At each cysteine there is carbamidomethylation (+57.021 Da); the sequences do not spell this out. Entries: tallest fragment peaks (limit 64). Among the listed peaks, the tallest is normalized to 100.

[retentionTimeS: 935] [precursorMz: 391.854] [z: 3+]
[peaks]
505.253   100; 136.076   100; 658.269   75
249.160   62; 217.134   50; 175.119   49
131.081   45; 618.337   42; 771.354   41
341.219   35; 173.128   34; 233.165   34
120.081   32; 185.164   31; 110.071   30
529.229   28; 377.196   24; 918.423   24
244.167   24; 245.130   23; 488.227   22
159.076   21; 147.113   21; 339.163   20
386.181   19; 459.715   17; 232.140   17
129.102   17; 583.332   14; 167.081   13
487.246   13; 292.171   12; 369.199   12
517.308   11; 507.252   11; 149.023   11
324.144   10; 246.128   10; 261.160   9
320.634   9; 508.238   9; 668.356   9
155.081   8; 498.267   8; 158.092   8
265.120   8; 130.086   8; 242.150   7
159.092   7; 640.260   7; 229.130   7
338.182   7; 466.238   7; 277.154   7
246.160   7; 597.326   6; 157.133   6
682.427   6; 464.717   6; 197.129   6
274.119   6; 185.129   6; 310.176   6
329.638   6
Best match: SAPFIECHGR - medium; ASPFIECHGR - very low
More than one sequence is compatible with the scan.
Neutral mass: 1172.540 Da
Fragment ions, taking the likeliest candidate:
imm H	110.071
imm F	120.081
a2	131.081
y1-NH3	158.092
b2	159.076
y1	175.119
y2	232.140
y4^2+	265.120
y5-H2O^2+	320.634
y5^2+	329.638
y8^3+	339.163
y3	369.199
y6^2+	386.181
y7^2+	459.715
b5-H2O	498.267
y8^2+	508.238
y4	529.229
y5-H2O	640.260
y5	658.269
y6	771.354
y7	918.423

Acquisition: Taxon: Bos taurus. Digest: trypsin. Mass spectrometer Q Exactive HF, fragmentation HCD.